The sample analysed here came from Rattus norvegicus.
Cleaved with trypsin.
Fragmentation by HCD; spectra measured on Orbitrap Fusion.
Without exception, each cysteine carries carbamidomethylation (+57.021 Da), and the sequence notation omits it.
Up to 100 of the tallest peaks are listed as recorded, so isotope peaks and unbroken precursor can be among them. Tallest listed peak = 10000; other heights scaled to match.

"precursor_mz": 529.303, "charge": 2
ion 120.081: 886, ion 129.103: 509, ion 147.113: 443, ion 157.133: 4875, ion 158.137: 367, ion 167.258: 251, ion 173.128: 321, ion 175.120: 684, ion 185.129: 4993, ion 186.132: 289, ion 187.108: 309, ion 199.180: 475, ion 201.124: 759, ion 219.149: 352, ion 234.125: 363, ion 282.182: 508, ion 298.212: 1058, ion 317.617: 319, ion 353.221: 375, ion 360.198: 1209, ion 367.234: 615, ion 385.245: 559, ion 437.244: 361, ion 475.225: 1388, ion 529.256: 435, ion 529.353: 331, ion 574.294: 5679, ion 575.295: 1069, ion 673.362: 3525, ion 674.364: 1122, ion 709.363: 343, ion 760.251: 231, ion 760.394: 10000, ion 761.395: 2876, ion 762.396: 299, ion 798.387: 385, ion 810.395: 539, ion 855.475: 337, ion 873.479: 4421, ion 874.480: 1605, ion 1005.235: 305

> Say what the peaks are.
y1 at 175.12, y3 at 360.20, y4 at 475.23, y5 at 574.29, y6 at 673.36, y7 at 760.39, y8 at 873.48, y8^2+ at 437.24, b2 at 185.13, b3 at 298.21, b4 at 385.25, y8-18 at 855.48, b4-18 at 367.23, a2 at 157.13, LS-28 internal at 173.13, SV internal at 187.11, LS internal at 201.12, a2 iso1 at 158.14, b2 iso1 at 186.13, y5 iso1 at 575.30, y6 iso1 at 674.36, y7 iso1 at 761.40, y7 iso2 at 762.40, y8 iso1 at 874.48

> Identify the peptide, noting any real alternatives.
ALLSVVDNAR, 99%

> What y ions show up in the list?
y1, y3, y4, y5, y6, y7 and y8.

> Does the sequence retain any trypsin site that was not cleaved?
Missed cleavages: none.

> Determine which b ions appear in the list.
b2, b3 and b4.